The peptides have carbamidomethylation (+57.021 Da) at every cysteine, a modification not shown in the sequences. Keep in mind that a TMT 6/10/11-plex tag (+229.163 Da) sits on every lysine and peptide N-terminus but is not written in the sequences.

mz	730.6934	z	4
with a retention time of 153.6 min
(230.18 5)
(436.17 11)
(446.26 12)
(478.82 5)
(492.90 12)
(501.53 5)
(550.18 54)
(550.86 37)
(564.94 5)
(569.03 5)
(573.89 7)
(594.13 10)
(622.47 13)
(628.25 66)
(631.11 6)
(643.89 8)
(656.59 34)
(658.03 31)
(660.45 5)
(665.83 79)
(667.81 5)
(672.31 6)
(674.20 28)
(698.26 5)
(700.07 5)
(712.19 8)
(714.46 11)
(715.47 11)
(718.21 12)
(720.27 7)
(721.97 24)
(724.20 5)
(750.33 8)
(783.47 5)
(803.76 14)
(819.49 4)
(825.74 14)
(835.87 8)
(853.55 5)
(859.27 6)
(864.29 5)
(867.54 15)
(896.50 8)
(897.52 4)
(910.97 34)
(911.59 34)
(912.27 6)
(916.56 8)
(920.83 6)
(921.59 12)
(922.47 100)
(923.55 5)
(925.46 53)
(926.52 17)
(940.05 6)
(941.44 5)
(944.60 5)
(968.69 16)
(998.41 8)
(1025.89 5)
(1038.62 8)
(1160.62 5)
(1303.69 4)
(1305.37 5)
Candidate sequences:
* GQKVLDSGAPIKIPVGPETLGR (secure, 99%)
Calculated mass: 2918.7526 Da | Order not fixed by the main ion series: G1-V4, P10-K12, P14-G16, P17-E18, T19-R22
Peak identities:
| m/z | ion |
|---|---|
| 436.17 | b4 2+ |
| 446.26 | y4 |
| 492.90 | b5 2+ |
| 550.18 | b6 2+ |
| 594.13 | b7 2+ |
| 622.47 | b8 2+ |
| 628.25 | b12 3+ |
| 658.03 | b9 2+ |
| 665.83 | b13 3+ |
| 672.31 | y6 |
| 750.33 | b16 3+ |
| 803.76 | y13 2+ |
| 825.74 | b18 3+ |
| 853.55 | b4-H2O |
| 867.54 | y15 2+ |
| 910.97 | y16 2+ |
| 925.46 | y9 |
| 926.52 | y9 iso1 |
| 968.69 | y17 2+ |
| 998.41 | b13 2+ |
| 1038.62 | y10 |

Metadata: Material from Rattus norvegicus was analysed. The sample: strain: Han Wistar (RjHan:WI); time: 12 weeks on diet; diet: CDAA and CSAA animals mixed in one TMT plex. Enzyme used for proteolysis: trypsin. The measurements used Orbitrap Fusion Lumos as the mass spectrometer and CID for fragmentation. Fragment tolerance: 0.5 m/z.